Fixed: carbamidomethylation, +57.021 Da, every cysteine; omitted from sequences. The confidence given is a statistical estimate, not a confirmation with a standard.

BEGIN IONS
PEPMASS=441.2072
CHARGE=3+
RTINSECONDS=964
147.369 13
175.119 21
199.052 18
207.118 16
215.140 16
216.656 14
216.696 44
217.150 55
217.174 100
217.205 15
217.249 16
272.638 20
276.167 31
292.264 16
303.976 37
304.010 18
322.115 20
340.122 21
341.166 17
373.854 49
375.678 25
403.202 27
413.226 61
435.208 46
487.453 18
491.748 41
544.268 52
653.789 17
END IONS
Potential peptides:
  DSHITSHMHTR: 99%
PTMs: none; Error: +0.3 ppm; Intensity explained: 52%; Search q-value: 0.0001; Protein's organism: Danio rerio; Neutral mass: 1320.600 Da; Residues the ladder does not order: D1-S2, T5-S6
Matched peaks: 175.12: y1 +R, 276.17: y2 +T, 413.23: y3 +H, 207.12: y3^2, 544.27: y4 +M, 272.64: y4^2, 341.17: y5^2 +H, 435.21: y7^2 +TS, 491.75: y8^2 +I, 373.85: y9^3 +H, 340.12: b3 +DSH, 375.68: y6-H2O^2, 322.12: b3-H2O, 215.14: internal-IT

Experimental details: Organism: Danio rerio. The sample: material: photoreceptor outer segments (retina); genotype: bbs1 knockout; time: adult, 5 months; extract: sucrose gradient enriched outer segments. Digest: trypsin. Instrument and fragmentation method: Q Exactive HF, HCD.